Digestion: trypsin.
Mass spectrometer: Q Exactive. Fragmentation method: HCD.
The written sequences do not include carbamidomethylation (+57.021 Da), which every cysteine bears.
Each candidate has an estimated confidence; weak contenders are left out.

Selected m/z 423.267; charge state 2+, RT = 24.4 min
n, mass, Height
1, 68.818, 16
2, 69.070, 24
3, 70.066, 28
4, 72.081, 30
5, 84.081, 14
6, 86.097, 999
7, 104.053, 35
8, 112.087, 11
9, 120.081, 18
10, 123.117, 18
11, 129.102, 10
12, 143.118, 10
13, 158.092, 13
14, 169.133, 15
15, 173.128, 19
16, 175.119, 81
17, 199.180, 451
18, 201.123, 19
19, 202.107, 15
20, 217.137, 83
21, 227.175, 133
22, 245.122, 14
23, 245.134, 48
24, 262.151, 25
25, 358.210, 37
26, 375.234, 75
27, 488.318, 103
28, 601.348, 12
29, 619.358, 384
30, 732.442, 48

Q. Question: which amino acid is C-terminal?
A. It is arginine (R).

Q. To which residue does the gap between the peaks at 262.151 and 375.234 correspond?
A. They sit 113.083 apart, and that matches leucine or isoleucine (L/I) (residue mass 113.084).

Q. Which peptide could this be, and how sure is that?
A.
1. IIMILSR - 99%

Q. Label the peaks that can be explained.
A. [(86.097, "immonium L/I"), (104.053, "immonium M"), (112.087, "immonium R-NH3"), (158.092, "y(1)-NH3"), (173.128, "internal-LS-CO"), (175.119, "y(1)"), (199.180, "a(2)"), (201.123, "internal-LS"), (217.137, "internal-IM-CO"), (227.175, "b(2)"), (245.122, "y(2)-NH3"), (245.134, "internal-IM"), (262.151, "y(2)"), (375.234, "y(3)"), (488.318, "y(4)"), (601.348, "y(5)-H2O"), (619.358, "y(5)"), (732.442, "y(6)")]

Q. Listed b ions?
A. b2.

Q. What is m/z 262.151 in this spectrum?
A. That's y(2) at m/z 262.151, in other words the last 2 residues (SR), charge 1+.

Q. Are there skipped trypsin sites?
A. None were missed.